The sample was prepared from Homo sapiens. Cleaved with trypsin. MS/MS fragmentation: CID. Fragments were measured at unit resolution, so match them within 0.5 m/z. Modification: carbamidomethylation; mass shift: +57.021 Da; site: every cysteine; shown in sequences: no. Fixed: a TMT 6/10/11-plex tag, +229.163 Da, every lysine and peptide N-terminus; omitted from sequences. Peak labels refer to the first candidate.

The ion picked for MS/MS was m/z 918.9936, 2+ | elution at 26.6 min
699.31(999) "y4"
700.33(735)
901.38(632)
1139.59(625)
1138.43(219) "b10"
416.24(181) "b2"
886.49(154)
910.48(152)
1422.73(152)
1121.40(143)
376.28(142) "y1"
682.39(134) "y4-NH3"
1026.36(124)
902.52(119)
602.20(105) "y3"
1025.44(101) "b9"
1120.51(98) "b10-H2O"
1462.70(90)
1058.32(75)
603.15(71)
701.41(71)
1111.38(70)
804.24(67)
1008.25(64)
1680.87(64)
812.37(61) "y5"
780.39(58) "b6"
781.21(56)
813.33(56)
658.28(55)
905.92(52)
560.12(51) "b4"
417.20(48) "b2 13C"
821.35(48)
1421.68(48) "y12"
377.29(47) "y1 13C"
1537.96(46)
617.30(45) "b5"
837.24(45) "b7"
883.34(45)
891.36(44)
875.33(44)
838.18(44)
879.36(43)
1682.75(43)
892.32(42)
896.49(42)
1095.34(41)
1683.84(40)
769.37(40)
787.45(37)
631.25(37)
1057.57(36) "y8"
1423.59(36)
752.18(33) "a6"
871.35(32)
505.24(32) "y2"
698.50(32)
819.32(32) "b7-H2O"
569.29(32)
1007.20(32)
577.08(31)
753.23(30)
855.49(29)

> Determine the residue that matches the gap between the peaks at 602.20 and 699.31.
The residue matching the gap of 97.11 is proline (P), residue mass 97.05.

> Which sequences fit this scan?
ADGSGYGSTLPPEK (confidence 99%)

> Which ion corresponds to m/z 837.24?
Assignment for m/z 837.24: b7, i.e. the first 7 residues (ADGSGYG), charge 1+.

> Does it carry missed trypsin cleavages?
None were missed.

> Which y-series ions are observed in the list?
y1, y2, y3, y4, y5, y8 and y12.